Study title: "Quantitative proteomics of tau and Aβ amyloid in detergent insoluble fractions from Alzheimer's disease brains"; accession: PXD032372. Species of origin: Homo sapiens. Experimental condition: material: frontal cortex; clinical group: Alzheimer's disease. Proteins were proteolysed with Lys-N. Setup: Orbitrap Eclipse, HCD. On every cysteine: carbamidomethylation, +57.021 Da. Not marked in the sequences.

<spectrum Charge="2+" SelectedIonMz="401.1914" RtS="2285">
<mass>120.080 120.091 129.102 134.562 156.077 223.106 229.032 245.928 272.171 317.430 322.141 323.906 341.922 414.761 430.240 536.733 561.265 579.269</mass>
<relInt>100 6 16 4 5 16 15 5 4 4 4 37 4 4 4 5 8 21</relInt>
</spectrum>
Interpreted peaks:
y2 +FG	223.106
b5	579.269
b5-H2O	561.265
int(SFS)	322.141
F immonium	120.080
ID: KSFSEFG
ID confidence: 60%
Measured neutral mass: 800.368 Da